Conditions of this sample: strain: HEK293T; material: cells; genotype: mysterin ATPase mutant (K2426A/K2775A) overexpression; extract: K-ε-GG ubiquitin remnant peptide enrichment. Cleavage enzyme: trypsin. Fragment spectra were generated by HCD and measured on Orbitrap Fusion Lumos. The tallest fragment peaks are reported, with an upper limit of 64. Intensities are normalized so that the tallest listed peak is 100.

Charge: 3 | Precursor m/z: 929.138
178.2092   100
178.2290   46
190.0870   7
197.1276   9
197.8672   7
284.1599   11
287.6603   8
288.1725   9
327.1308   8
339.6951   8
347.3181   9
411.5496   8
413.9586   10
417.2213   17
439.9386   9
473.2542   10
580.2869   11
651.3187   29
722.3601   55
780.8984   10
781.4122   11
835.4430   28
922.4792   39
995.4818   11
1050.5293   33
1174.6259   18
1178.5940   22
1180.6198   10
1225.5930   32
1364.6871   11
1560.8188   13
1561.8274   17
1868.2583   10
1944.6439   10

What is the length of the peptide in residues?
A total of 23 residues.

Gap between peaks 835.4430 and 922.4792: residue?
The observed gap, 87.0362, agrees with the residue mass of serine (S), 87.0320.

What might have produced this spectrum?
1. FTDLFEK[GG]MVPVSVQQSLAAYNQR [99%]

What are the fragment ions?
mz,ion
197.1276,internal VP
284.1599,internal PVS
417.2213,y3+
473.2542,internal K[GG]MV
580.2869,y4+
651.3187,y5+
722.3601,y6+
780.8984,y14++
835.4430,y7+
922.4792,y8+
995.4818,b7+
1050.5293,y9+
1178.5940,y10+
1225.5930,b9+
1364.6871,y12+
1560.8188,y14+
1561.8274,y14+ M+1

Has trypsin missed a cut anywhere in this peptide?
No, none.

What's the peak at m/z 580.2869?
The signal at m/z 580.2869 is annotated y4+: the last 4 residues (YNQR), charge 1+.

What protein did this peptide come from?
Programmed cell death 6-interacting protein (PDCD6IP, Q8WUM4), residues 351 to 373.

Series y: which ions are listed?
y3, y4, y5, y6, y7, y8, y9, y10, y12 and y14.